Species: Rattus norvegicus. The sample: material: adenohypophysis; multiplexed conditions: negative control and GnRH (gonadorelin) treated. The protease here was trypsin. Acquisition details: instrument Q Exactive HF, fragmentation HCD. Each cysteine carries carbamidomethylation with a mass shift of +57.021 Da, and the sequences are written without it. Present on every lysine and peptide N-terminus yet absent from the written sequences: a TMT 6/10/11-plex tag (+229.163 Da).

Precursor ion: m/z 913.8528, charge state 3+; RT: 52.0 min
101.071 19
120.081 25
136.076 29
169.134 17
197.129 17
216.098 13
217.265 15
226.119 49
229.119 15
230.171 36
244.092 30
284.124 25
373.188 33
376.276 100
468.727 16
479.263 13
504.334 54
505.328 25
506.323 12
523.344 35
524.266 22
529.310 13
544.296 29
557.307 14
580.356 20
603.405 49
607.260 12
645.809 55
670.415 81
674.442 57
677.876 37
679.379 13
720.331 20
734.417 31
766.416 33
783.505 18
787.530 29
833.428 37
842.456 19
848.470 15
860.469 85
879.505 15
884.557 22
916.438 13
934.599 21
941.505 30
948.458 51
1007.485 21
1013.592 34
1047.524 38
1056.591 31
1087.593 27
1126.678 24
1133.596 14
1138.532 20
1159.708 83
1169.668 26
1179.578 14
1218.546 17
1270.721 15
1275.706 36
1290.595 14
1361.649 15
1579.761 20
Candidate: AAATTSQPVLTSQQIETIFFK, probability 0.99
Modified residues: only the fixed ones; Chemical formula: C119[13C]8H205N27[15N]2O37; Monoisotopic mass: 2738.5260 Da; Mass error: +3.8 ppm; Intensity explained: 31%; Residues the ladder does not order: A1-Q7, P8-V9, S12-Q14
Marked peaks: 376.276 -> y(1), 523.344 -> y(2), 670.415 -> y(3), 783.505 -> y(4), 884.557 -> y(5), 1013.592 -> y(6), 1126.678 -> y(7), 860.469 -> b(7), 1056.591 -> b(9), 1169.668 -> b(10), 1270.721 -> b(11), 506.323 -> y(2)-NH3, 842.456 -> b(7)-H2O, 101.071 -> imm(Q), 120.081 -> imm(F), 230.171 -> intact tag
Likely interfering peptide: DM[+15.9949]DLIDVNEAFAPQFLAVQK, 3+, precursor 913.49. Ions: 504.334 -> y(2), 603.405 -> y(3), 607.260 -> b(3), 674.442 -> y(4), 787.530 -> y(5), 833.428 -> b(5), 934.599 -> y(6), 948.458 -> b(6), 1047.524 -> b(7), 1159.708 -> y(8), 1361.649 -> b(10), 1579.761 -> b(12)